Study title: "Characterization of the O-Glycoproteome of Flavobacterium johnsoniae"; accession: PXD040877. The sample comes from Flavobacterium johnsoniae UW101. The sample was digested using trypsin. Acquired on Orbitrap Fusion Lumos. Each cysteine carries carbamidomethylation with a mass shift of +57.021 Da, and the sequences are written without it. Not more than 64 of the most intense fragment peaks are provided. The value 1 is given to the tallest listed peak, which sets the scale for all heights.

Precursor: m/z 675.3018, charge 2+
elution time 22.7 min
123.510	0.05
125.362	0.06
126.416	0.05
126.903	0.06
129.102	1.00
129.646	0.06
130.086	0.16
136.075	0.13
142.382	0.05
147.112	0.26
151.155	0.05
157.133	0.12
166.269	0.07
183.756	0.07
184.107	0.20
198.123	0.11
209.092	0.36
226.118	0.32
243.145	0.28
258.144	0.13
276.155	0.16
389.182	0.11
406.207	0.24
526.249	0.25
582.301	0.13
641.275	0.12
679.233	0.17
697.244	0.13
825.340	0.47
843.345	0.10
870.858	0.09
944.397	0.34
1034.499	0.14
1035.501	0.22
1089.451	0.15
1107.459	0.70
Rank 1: NKYTW[+15.9949]DSYEK
Certainty: high, 90%
Next best: none close
Modifications: oxidation on W5 | Monoisotopic mass: 1348.5935 Da | Error: -3.3 ppm | Backbone bonds with an ion: 7 of 9 | From protein: Alpha-glycosyltransferase-like protein Glycosyltransferase family 4 (Fjoh_0338, A5FN53) | Measured neutral mass: 1348.589 Da | Residues the ladder does not order: N1-K2, S7-Y8
Matched peaks:
129.102 y1-H2O
1107.459 y8
825.340 y6-H2O
944.397 y7
226.118 b2-NH3
243.145 b2
147.112 y1
526.249 y4
406.207 b3
276.155 y2
130.086 y1-NH3
1089.451 y8-H2O
136.075 imm. Y
258.144 y2-H2O
641.275 y5
389.182 b3-NH3
843.345 y6